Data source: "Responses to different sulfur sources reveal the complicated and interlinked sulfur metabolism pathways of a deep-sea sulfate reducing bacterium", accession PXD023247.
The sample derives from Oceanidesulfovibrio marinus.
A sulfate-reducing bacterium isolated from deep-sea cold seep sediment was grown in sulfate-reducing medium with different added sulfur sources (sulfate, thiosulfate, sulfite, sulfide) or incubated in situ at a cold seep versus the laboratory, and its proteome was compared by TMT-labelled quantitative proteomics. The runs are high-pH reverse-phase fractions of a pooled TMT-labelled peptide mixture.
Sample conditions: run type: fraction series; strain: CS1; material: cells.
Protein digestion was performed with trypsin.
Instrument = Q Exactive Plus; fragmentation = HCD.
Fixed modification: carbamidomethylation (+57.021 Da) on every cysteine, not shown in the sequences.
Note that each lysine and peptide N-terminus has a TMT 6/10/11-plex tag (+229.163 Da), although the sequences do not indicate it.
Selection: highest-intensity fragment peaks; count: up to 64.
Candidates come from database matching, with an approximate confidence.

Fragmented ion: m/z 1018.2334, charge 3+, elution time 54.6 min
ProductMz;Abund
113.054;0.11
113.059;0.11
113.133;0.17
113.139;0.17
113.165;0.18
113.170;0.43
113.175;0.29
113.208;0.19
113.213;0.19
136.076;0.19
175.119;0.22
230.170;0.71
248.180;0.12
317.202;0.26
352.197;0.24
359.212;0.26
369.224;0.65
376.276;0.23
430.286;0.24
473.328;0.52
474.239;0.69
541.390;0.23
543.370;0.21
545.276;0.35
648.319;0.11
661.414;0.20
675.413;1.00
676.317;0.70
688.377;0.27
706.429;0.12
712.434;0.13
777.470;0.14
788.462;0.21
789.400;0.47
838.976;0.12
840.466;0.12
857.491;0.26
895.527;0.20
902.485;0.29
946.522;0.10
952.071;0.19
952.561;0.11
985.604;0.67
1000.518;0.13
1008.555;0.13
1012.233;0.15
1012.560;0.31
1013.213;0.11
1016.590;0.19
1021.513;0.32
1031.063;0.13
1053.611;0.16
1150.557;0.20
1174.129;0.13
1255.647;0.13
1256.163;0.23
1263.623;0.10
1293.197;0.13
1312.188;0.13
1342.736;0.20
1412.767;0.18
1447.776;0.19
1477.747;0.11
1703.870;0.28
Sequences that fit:
- SILYASQKPETLLEGFEGYVPPR 0.99
Modified residues: only the fixed ones | Monoisotopic mass: 3051.6687 Da | Precursor error: +3.2 ppm | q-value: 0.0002 | From protein: Cytokinin riboside 5'-monophosphate phosphoribohydrolase (DQK91_21120, A0A6P1ZAV2) | Species: Oceanidesulfovibrio marinus | Measured neutral mass: 3051.678 Da | Stretches of unproven order: S6-Q7, P9-E10, G15-E17, G18-Y19
Peak annotations:
ion	m/z
imm Y	136.076
y(1)	175.119
cleaved tag	230.170
b(1)	317.202
y(3)-NH3	352.197
y(3)	369.224
b(2)	430.286
y(8)-NH3 2+	474.239
b(3)	543.370
b(8) 2+	675.413
y(6)	688.377
b(4)	706.429
b(5)	777.470
b(10) 2+	788.462
b(11) 2+	838.976
b(12) 2+	895.527
b(13) 2+	952.071
precursor-H2O 3+	1012.233
precursor-NH3 3+	1012.560
b(14) 2+	1016.590
y(9)	1021.513
y(16) 2+	1031.063
y(10)	1150.557
y(19) 2+	1174.129
b(19) 2+	1293.197
b(20) 2+	1342.736
y(15)	1703.870